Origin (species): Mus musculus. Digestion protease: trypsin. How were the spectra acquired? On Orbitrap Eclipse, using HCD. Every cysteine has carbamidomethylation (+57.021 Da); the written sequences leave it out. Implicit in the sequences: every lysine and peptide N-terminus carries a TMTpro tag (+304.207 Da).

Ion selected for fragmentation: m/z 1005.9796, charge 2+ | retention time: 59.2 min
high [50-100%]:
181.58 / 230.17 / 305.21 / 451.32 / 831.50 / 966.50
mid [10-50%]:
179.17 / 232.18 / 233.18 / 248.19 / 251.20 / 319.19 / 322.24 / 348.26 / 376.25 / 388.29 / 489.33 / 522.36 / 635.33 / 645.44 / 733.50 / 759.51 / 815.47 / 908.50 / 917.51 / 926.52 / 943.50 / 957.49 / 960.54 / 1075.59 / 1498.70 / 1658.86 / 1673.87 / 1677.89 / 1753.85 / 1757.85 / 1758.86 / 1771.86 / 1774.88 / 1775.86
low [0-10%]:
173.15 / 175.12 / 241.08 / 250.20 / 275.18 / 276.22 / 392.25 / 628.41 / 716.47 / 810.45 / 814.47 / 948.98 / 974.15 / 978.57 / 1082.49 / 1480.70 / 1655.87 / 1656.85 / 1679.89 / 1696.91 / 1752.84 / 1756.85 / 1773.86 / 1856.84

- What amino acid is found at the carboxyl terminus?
  It is lysine (K).

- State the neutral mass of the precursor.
  2009.945 Da, from (m/z − 1.00728) × 2.

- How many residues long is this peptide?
  Peptide length = 10 residues.

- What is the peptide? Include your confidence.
    ALRADENY(ph)Y(ph)K [very high, 99%]

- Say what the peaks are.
  whole tag 305.21; a1 348.26; b1 376.25; y1 451.32; b2 489.33; b3-NH3 628.41; b3 645.44; b4 716.47; b5-NH3 814.47; b5 831.50; b6 960.54

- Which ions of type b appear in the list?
  b1, b2, b3, b4, b5 and b6.

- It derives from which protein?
  Tyrosine-protein kinase SYK (Syk, P48025), residues 512 to 521.